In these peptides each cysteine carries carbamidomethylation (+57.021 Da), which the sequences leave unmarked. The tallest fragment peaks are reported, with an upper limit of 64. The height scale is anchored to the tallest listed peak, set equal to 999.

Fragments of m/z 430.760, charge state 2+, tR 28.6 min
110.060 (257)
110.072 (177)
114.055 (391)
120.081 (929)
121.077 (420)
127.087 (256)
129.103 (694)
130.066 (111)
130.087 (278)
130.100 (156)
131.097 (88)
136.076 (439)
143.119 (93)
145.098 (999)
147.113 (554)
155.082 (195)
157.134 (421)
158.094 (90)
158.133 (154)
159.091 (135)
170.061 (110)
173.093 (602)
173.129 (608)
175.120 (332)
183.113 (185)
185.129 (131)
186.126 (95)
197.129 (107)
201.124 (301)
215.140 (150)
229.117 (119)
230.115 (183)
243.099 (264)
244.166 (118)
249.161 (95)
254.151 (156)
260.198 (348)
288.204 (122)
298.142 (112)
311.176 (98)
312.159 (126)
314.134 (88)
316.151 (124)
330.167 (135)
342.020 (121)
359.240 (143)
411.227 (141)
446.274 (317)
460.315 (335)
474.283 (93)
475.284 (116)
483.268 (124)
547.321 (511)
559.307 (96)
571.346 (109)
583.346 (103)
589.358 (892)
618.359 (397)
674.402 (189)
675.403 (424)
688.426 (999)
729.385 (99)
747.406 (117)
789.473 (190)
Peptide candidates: {"ATVESILK": "99%"}
Calculated monoisotopic mass: 859.5015 Da
Intensity explained: 41%
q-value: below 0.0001
Observed mass: 859.505 Da
Order not shown by the fragments: S5-I6
Fragment matches: 145.098 is a2, 688.426 is y6, 589.358 is y5, 129.103 is y1-H2O, 173.093 is b2, 147.113 is y1, 260.198 is y2, 460.315 is y4, 130.087 is y1-NH3, 155.082 is b2-H2O, 789.473 is y7, 254.151 is b3-H2O, 330.167 is internal TVE, 312.159 is internal TVE-H2O, 316.151 is internal VES, 244.166 is a3, 298.142 is internal VES-H2O, 571.346 is y5-H2O

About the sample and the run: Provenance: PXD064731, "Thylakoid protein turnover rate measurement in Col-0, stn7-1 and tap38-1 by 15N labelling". Species: Arabidopsis thaliana. Experimental condition: strain: Col-0; genotype: wild type; treatment: 15N metabolic labelling. The proteins underwent trypsin digestion. Fragment spectra were generated by HCD and measured on Orbitrap Exploris 240.